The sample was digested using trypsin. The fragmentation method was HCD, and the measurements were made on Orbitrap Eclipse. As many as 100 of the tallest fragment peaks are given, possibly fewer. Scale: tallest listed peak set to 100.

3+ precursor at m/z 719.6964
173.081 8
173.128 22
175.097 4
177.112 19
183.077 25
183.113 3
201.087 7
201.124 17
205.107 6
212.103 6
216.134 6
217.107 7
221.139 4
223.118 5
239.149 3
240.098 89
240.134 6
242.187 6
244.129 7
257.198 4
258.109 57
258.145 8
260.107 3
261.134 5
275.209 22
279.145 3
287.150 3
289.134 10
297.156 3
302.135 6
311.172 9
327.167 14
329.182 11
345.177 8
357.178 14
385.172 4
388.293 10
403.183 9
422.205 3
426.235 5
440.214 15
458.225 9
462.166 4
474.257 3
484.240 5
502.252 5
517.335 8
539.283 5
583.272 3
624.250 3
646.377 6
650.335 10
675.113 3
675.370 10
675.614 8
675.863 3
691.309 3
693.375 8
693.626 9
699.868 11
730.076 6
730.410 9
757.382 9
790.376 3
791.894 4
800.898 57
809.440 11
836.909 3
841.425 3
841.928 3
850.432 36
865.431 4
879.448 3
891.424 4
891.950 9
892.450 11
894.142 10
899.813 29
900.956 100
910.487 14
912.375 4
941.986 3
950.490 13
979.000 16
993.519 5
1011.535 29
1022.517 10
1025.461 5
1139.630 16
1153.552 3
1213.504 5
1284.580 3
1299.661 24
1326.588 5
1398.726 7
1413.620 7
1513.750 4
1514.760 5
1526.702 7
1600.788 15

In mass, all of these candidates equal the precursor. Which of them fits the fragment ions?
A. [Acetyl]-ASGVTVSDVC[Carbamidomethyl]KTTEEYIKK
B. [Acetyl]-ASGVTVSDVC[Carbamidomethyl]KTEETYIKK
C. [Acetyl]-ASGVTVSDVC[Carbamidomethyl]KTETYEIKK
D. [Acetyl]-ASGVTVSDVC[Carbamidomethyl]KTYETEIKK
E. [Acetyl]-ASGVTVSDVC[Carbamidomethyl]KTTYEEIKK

E, namely [Acetyl]-ASGVTVSDVC[Carbamidomethyl]KTTYEEIKK. The b and y ions that match come to 23 for A, 22 for B, 23 for C, 23 for D and 25 for E.

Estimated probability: 0.99
Ions assigned: 275.21 -> y2; 388.29 -> y3; 517.34 -> y4; 646.38 -> y5; 809.44 -> y6; 910.49 -> y7; 1011.54 -> y8; 1139.63 -> y9; 1299.66 -> y10; 650.34 -> y10^2; 1398.73 -> y11; 699.87 -> y11^2; 1513.75 -> y12; 757.38 -> y12^2; 1600.79 -> y13; 800.90 -> y13^2; 850.43 -> y14^2; 900.96 -> y15^2; 950.49 -> y16^2; 979.00 -> y17^2; 1022.52 -> y18^2; 201.09 -> b2; 258.11 -> b3; 357.18 -> b4; 458.23 -> b5; 257.20 -> y2-H2O; 993.52 -> y8-H2O; 791.89 -> y13-H2O^2; 841.43 -> y14-H2O^2; 891.95 -> y15-H2O^2; 892.45 -> y15-NH3^2; 183.08 -> b2-H2O; 240.10 -> b3-H2O; 440.21 -> b5-H2O; 539.28 -> b6-H2O; 329.18 -> a4; 173.13 -> internal VT-CO; 183.11 -> internal VT-H2O; 201.12 -> internal VT; 240.13 -> internal GVT-H2O; 242.19 -> internal IK; 244.13 -> internal SGV; 258.15 -> internal GVT; 260.11 -> internal VC[Carbamidomethyl]; 289.13 -> internal C[Carbamidomethyl]K; 302.14 -> internal VSD; 345.18 -> internal SGVT; 403.18 -> internal TVSD; 462.17 -> internal SDVC[Carbamidomethyl]; 841.93 -> y14-H2O^2 M+1; 1514.76 -> y12 M+1